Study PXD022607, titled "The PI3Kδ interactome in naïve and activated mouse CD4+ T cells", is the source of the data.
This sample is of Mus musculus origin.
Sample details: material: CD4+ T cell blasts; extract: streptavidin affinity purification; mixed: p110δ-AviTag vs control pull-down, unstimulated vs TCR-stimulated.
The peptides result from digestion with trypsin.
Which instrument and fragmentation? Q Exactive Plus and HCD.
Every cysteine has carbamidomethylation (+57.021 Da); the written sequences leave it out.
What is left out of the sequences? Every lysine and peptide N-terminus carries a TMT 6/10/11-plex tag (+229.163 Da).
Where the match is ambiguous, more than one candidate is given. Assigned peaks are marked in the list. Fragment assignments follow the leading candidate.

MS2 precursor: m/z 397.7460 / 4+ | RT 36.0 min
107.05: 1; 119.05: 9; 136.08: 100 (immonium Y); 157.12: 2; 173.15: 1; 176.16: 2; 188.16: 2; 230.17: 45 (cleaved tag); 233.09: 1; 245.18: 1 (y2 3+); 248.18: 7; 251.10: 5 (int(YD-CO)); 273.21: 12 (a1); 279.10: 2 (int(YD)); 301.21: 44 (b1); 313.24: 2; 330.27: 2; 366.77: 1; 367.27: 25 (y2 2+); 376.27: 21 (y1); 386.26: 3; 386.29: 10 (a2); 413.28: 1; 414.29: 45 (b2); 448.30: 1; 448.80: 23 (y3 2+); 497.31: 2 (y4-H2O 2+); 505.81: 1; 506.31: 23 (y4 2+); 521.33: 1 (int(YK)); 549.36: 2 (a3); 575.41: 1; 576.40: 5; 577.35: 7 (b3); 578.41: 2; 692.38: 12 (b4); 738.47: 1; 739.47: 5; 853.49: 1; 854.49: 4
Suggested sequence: ALYDYKK
Assignment confidence: confident
Mods: only the fixed ones; Calculated monoisotopic mass: 1586.9641 Da; Explained intensity: 87%; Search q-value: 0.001; Protein match: Phosphatidylinositol 3-kinase regulatory subunit alpha (Pik3r1, P26450); Residues: 10-16; Species: Mus musculus; Measured neutral mass: 1586.955 Da; Order not fixed by the main ion series: none